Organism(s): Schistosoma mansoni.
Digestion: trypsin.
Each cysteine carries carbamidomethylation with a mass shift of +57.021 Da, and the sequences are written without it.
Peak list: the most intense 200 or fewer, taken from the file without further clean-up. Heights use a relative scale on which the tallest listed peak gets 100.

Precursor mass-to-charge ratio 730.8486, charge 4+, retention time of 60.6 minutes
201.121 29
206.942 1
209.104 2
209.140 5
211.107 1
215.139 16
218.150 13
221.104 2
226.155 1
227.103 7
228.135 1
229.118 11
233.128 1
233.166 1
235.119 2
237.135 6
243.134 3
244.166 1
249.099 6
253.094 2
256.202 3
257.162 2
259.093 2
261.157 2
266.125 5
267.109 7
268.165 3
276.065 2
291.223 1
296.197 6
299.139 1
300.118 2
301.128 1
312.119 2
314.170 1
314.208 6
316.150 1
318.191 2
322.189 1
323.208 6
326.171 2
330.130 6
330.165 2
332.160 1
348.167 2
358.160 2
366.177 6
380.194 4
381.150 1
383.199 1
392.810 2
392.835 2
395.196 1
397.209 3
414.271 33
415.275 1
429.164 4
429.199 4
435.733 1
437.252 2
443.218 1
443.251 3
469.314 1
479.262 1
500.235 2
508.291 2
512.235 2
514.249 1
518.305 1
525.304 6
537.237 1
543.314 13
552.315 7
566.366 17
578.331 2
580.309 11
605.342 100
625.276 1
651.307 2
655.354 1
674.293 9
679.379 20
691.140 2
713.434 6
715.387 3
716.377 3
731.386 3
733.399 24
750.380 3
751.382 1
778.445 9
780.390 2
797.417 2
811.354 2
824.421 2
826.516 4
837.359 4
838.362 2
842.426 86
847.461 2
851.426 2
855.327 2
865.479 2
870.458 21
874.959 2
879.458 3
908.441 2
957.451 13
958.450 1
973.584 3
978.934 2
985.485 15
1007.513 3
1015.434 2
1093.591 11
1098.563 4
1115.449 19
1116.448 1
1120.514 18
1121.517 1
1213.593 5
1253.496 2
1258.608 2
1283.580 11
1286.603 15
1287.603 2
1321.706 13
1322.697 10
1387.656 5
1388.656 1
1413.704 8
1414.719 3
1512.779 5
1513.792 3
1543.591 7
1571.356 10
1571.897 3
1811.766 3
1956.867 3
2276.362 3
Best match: ITVEEALAHPYFEHYYDPSDEPVAK
Confidence: high
Molecular formula: C135H190N30O43
Theoretical neutral mass: 2919.3603 Da
Intensity explained: 36%
Bond coverage: 11 of 24
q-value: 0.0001
Source protein: Mitogen-activated protein kinase (A0A3Q0KFK2)
Position in protein: 295-319
Protein's organism: Schistosoma mansoni
Measured neutral mass: 2919.365 Da
Labelled peaks:
ion	m/z
y8	842.426
y4	414.271
y2-NH3	201.121
y10	1120.514
b2	215.139
y9	957.451
y2	218.150
y5	543.314
y11	1283.580
int PYFEH	674.293
b3-H2O	296.197
b3	314.208
int EEA	330.130
y5-H2O	525.304
int VEEA	429.199
int PYFEHY	837.359
int PSDE	429.164
y16	1956.867
int EPVA	397.209
int PVA	268.165
b4	443.251
int VEE	358.160
int DPS	300.118
int EEA-H2O	312.119
int TVE	330.165
int PYFEHY 13C	838.362
int EPV	326.171
y16^2+	978.934
y8-H2O	824.421
int PYFE	537.237
int EAL	314.170
int LAH	322.189
y9 13C	958.450
y4 13C	415.275
y10 13C	1121.517
Likely interfering peptide: SLLEHVVSLDIDHQPAYVR [z=3] - y3 437.252, y4 508.291, b5 580.309, y5 605.342, b6 679.379, y6 733.399, b7 778.445, b8 865.479, y7 870.458, y8 985.485, b10 1093.591, y9 1098.563, y10 1213.593, b12 1321.706, y12 1413.704, y13 1512.779